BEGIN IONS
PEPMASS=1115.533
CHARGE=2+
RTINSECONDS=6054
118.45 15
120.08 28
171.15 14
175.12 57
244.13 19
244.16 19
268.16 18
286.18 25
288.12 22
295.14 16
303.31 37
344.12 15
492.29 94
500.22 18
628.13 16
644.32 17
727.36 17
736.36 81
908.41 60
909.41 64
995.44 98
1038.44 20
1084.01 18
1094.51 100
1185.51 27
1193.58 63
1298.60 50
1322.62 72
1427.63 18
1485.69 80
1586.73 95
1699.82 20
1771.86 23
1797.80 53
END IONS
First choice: AATSEALTYEVVSGN[+0.9840]EDGLFR
Probability correct: 0.98
Close rivals: n/a
PTMs: deamidation on N15
Chemical formula: C96H148N24O37
Monoisotopic mass: 2229.0437 Da
Explained intensity: 69%
Cleavages seen: 11 of 20
Peaks accounted for: 120.08: Imm-F, 175.12: y1, 244.13: b3, 268.16: internal ALT-H2O, 286.18: internal ALT, 288.12: internal SEA, 492.29: y4, 644.32: b7, 727.36: b8-H2O, 736.36: y6, 908.41: y8, 909.41: y8 13C, 995.44: y9, 1094.51: y10, 1193.58: y11, 1485.69: y13, 1586.73: y14, 1699.82: y15

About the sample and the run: The protease used was trypsin. The spectra were recorded on Q Exactive HF.